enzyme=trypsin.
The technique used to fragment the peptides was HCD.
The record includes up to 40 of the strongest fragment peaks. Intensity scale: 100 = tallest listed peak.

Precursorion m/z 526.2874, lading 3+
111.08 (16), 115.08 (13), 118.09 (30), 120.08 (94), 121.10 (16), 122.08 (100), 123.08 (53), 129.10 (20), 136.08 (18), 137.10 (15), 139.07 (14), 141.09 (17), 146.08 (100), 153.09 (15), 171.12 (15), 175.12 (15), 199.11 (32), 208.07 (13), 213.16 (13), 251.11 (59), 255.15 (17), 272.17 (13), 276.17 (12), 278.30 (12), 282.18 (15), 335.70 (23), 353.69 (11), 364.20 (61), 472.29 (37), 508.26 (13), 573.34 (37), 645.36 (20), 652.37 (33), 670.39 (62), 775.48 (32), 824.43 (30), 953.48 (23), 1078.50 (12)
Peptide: [Delta:H(2)C(2)]-SHIPLAFDPTSIPR
Confidence: good
Modifications: an acetaldehyde adduct on the N-terminus
Monoisotopic mass: 1575.8409 Da
Matched intensity: 44%
Measured neutral mass: 1575.840 Da
Order not fixed by the main ion series: S1-H2, P4-D8, S11-I12
Identified fragments:
* 120.08 = imm F
* 175.12 = y1
* 199.11 = PT internal
* 251.11 = b2
* 255.15 = y2-NH3
* 272.17 = y2
* 282.18 = PLA internal
* 335.70 = y6++
* 364.20 = b3
* 472.29 = y4
* 573.34 = y5
* 652.37 = y6-H2O
* 670.39 = y6